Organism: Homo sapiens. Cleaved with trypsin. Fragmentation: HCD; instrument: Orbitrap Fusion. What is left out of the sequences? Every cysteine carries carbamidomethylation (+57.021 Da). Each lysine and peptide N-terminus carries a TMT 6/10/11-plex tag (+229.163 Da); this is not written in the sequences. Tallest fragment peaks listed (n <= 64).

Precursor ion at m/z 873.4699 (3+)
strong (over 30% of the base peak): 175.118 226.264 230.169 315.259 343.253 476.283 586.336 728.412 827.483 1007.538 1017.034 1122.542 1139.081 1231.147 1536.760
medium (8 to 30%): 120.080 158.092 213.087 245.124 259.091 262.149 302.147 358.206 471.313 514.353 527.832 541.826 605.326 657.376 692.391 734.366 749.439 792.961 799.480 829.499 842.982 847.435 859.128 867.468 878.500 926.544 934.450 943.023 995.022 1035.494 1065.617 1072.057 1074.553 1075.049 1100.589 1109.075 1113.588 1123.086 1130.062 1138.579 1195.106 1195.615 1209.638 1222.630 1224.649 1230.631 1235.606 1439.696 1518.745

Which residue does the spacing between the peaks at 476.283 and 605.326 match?
The difference is 129.043, which corresponds to glutamate (E), residue mass 129.043.

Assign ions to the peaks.
y1 +R at 175.118; y2 +S at 262.149; y4 +TL at 476.283; y5 +E at 605.326; y6 +E at 734.366; y8 +AE at 934.450; y9 +T at 1035.494; y10 +S at 1122.542; y11 +L at 1235.606; y13 +GF at 1439.696; y14 +P at 1536.760; y19^2+ at 1017.034; y20^2+ +D at 1074.553; y21^2+ +Q at 1138.579; b1 +L at 343.253; b2 +Q at 471.313; b3 +D at 586.336; b4 +A at 657.376; b5 +A at 728.412; b6 +V at 827.483; b7 +V at 926.544; b8^2+ +R at 541.826; b11^2+ +PGF at 692.391; b14^2+ +LST at 842.982; b15^2+ +A at 878.500; b16^2+ +E at 943.023; b17^2+ +E at 1007.538; b18^2+ +E at 1072.057; b21^2+ +TLS at 1222.630; y1-NH3 at 158.092; y2-NH3 at 245.124; y3-NH3 at 358.206; y14-H2O at 1518.745; y21-NH3^2+ at 1130.062; b8-NH3 at 1065.617; b19-H2O^2+ at 1113.588; a1 at 315.259; p-H2O^3+ at 867.468; int(EE) at 259.091; int(PGF) at 302.147; imm F at 120.080; cleaved tag at 230.169; y20^2+ isotope at 1075.049; y21^2+ isotope at 1139.081

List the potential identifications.
LQDAAVVRPGFLSTAEEETLSR - confident

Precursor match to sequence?
The calculated m/z equals 873.4711; accordingly, the error equals -1.4 ppm.